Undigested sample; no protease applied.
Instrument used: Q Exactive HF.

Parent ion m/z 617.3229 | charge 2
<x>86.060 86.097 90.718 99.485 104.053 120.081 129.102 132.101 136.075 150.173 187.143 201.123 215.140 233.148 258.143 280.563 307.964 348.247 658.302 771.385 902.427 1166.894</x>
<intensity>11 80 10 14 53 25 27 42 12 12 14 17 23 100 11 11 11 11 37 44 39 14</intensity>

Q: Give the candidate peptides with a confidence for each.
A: KEAVDDIMVTL (99%)

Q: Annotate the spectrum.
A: immonium L/I = 86.097, immonium M = 104.053, y_1 = 132.101, int. VT = 201.123, y_2-H2O = 215.140, y_2 = 233.148, b_2 = 258.143, b_6 = 658.302, b_7 = 771.385, b_8 = 902.427

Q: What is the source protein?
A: Talin-2 (TLN2, Q9Y4G6), residues 1805 to 1815.

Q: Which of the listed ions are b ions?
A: b2, b6, b7 and b8.

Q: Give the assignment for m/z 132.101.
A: m/z 132.101, ion y_1, the last residue (L), charge 1+.

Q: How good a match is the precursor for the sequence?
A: -0.8 ppm, based on a calculated m/z of 617.3234.